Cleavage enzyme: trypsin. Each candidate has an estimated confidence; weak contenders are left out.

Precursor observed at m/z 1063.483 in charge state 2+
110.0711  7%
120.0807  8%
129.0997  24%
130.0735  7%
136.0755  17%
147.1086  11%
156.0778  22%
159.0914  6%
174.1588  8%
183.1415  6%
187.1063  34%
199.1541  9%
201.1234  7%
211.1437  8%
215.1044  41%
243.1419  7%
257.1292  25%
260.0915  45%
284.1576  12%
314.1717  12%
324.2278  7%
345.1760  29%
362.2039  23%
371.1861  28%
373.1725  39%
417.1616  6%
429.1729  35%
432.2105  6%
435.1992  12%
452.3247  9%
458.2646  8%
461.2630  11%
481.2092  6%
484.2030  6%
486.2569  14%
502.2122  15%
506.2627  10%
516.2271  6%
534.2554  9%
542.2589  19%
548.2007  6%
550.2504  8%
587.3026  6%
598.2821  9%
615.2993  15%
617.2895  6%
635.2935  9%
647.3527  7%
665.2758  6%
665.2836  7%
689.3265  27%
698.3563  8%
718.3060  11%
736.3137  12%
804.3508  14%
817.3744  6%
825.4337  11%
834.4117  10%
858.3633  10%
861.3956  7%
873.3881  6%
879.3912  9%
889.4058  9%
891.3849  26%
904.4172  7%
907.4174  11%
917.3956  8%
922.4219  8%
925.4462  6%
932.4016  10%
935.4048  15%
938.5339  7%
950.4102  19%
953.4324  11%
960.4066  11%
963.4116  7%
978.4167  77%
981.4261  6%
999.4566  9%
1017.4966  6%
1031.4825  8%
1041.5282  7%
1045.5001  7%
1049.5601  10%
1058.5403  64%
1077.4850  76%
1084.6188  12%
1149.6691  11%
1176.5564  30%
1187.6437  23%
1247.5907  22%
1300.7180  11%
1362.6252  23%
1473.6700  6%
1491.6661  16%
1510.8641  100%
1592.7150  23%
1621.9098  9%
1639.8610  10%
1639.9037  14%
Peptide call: DVVGYTEDAVVSSDFLGDTH
Probability: 0.99
Elemental formula: C92H136N22O36
Calculated mass: 2124.9488 Da
Share of listed intensity explained: 42%
Cleavages seen: 16 of 19
Observed mass: 2124.951 Da
Specificity: one end was not made by the enzyme
Order not fixed by the main ion series: D1-V2, G4-Y5, G17-D18
Peak annotations:
110.0711 → immonium H
120.0807 → immonium F
136.0755 → immonium Y
156.0778 → y1
187.1063 → a2
215.1044 → b2
257.1292 → y2
314.1717 → b3
417.1616 → int TEDA
429.1729 → y4
506.2627 → a5
534.2554 → b5
542.2589 → y5
615.2993 → y12-H2O++
617.2895 → b6-H2O
689.3265 → y6
804.3508 → y7
891.3849 → y8
922.4219 → a9
932.4016 → b9-H2O
950.4102 → b9
960.4066 → y9-H2O
978.4167 → y9
1031.4825 → b10-H2O
1077.4850 → y10
1176.5564 → y11
1247.5907 → y12
1362.6252 → y13
1473.6700 → y14-H2O
1491.6661 → y14
1592.7150 → y15